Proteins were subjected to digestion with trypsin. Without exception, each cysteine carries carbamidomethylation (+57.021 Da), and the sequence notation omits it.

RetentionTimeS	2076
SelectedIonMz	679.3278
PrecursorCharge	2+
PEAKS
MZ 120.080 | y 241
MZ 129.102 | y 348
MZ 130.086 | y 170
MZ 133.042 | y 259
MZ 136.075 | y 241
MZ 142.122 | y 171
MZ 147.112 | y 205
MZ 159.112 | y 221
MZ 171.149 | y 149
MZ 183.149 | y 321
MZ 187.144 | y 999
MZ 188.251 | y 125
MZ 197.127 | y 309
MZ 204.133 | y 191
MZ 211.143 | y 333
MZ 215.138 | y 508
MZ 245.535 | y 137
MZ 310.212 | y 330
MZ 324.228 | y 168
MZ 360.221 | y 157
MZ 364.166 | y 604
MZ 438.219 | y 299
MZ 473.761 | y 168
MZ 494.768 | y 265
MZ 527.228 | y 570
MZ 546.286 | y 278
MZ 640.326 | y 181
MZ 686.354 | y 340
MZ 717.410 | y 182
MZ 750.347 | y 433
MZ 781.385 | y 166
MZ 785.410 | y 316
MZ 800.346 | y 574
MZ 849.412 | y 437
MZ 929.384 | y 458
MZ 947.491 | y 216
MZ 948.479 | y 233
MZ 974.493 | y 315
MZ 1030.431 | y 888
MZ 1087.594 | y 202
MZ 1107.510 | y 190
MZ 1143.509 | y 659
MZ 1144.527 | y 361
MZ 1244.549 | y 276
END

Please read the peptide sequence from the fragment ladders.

Precursor: m/z 679.3278; charge: 2+; neutral mass: 1356.641 Da.

y series read C-terminus first; origin at water plus a proton (19.018):
y1 147.112: +128.094 = K
y2 204.133: +57.021 = G
y3 364.166: +160.033 = C(+57.02)
y4 527.228: +163.062 = Y
y6 800.346: +273.118 = a mass that would fit C(+57.02) + L/I, or S + W
y7 929.384: +129.038 = E
y8 1030.431: +101.047 = T
y9 1143.509: +113.078 = L/I
Taking the last y ion from MH+ leaves 214.14 = a mass that would fit L/I + T

Sequence with mass gaps: {214.14}LTE{273.118}YCGK. L is written for L/I.

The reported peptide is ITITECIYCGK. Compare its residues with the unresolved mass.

The gap of 214.14 is IT, calculated 214.132.
The gap of 273.118 is C(+57.02)I, calculated 273.115.
The whole peptide comes to 1356.642 Da, against 1356.641 measured.

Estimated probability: 99%
Labelled peaks:
a2	187.14
y8	1030.43
y9	1143.51
y3	364.17
y6	800.35
y4	527.23
b2	215.14
y7	929.38
y1-H2O	129.10
b3-H2O	310.21
b2-H2O	197.13
C(cam) immonium	133.04
Y immonium	136.08
y1	147.11
y2	204.13
y1-NH3	130.09